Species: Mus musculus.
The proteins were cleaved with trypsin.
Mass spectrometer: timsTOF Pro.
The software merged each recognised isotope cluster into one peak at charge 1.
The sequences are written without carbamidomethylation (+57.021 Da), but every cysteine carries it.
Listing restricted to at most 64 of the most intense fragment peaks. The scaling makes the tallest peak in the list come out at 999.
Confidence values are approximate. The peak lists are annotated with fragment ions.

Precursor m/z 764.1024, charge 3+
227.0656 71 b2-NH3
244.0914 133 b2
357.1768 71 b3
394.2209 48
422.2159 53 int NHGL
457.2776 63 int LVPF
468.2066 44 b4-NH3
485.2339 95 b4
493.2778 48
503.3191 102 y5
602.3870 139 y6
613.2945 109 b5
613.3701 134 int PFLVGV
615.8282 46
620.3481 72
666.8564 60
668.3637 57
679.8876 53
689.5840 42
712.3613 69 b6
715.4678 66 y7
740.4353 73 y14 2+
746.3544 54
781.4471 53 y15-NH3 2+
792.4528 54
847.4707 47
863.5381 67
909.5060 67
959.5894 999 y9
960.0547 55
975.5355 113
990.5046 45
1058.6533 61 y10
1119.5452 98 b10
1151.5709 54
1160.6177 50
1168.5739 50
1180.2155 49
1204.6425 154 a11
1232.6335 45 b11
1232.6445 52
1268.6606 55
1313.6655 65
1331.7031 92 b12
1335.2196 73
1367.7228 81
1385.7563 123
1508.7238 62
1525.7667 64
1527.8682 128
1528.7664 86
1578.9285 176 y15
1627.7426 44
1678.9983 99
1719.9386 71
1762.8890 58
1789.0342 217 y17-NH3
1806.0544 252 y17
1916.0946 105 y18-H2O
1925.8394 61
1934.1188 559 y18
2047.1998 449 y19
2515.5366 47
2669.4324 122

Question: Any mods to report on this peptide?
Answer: No.

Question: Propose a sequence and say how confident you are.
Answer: DQIQQVVNHGLVPFLVGVLSK (99%)